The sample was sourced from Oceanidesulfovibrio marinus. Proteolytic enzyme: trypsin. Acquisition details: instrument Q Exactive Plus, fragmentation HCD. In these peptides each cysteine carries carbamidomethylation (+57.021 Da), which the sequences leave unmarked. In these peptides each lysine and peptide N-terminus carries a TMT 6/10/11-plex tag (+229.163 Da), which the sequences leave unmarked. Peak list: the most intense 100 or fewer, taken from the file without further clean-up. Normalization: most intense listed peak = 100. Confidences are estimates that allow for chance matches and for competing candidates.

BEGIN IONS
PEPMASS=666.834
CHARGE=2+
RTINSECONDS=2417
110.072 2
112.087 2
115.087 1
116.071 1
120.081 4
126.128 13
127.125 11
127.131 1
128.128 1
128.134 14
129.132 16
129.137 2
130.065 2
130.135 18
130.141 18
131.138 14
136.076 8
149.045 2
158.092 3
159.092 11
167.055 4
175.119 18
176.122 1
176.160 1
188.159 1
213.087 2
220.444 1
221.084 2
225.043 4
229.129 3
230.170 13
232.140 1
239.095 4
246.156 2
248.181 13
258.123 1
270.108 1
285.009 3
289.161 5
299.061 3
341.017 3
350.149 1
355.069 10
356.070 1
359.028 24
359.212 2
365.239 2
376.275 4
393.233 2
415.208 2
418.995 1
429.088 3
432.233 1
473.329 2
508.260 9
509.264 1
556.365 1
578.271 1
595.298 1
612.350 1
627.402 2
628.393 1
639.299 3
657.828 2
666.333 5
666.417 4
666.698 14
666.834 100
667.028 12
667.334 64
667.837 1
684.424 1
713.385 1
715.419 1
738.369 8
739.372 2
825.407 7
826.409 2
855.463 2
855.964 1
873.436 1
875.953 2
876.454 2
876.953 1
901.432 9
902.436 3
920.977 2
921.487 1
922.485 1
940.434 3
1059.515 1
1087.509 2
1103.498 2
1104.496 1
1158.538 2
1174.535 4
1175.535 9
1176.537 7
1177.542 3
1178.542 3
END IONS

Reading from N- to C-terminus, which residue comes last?
It is arginine (R).

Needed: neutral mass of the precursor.
1331.653 Da, calculated as (m/z − 1.00728) × 2.

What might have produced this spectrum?
1) YN[Deamidated]MVYWAR - 99%

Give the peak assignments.
175.119 = y1 | 246.156 = y2 | 432.233 = y3 | 595.298 = y4 | 825.407 = y6 | 940.434 = y7 | 393.233 = b1 | 508.260 = b2 | 639.299 = b3 | 738.369 = b4 | 901.432 = b5 | 1087.509 = b6 | 1158.538 = b7 | 158.092 = y1-NH3 | 229.129 = y2-NH3 | 415.208 = y3-NH3 | 578.271 = y4-NH3 | 365.239 = a1 | 873.436 = a5 | 1059.515 = a6 | 657.828 = precursor-H2O^2 | 666.834 = precursor^2 | 112.087 = imm R-NH3 | 136.076 = imm Y | 159.092 = imm W | 230.170 = intact tag | 126.128 = reporter | 127.125 = reporter | 127.131 = reporter | 128.128 = reporter | 128.134 = reporter | 129.132 = reporter | 129.137 = reporter | 130.135 = reporter | 130.141 = reporter | 131.138 = reporter | 176.122 = y1 13C | 509.264 = b2 13C | 667.334 = precursor^2 13C | 667.837 = precursor^2 13C2 | 739.372 = b4 13C | 826.409 = y6 13C | 902.436 = b5 13C

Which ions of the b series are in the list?
b1, b2, b3, b4, b5, b6 and b7.

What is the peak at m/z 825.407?
It is y6 at m/z 825.407: the last 6 residues (MVYWAR), charge 1+.